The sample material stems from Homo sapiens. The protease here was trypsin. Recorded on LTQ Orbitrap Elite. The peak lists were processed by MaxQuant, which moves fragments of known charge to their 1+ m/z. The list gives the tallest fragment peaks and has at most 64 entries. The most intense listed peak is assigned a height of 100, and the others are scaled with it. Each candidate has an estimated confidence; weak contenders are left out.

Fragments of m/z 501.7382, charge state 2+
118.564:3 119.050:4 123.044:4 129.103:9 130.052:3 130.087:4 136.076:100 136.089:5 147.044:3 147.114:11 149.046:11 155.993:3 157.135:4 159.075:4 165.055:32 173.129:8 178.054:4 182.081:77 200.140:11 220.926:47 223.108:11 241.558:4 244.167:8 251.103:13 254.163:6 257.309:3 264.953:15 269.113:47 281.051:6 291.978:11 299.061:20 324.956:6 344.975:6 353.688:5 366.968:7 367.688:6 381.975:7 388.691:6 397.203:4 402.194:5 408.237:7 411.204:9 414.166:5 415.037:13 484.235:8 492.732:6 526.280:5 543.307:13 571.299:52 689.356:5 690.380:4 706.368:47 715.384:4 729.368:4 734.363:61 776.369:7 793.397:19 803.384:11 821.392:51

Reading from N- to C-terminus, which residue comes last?
The residue is tyrosine (Y).

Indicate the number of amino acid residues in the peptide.
8 residues in total.

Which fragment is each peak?
y1: 182.081
y2: 269.113
b2: 254.163
b4: 408.237
b5: 571.299
b6: 734.363
b6^2+: 367.688
b7: 821.392
b7^2+: 411.204
y2-H2O: 251.103
y3-H2O: 414.166
b7-H2O: 803.384
b7-H2O^2+: 402.194
a5: 543.307
a6: 706.368
a7: 793.397
parent-H2O^2+: 492.732
Imm-Y: 136.076

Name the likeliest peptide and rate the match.
RPPGYYSY
Reliability: 98%
Not ruled out: none

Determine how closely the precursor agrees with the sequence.
Computed m/z 501.7376, giving +1.2 ppm error.

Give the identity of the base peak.
m/z 136.076 = Imm-Y; the immonium ion of tyrosine.

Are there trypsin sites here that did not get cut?
It has none.

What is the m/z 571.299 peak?
The annotation at m/z 571.299 is b5, which stands for the first 5 residues (RPPGY), charge 1+.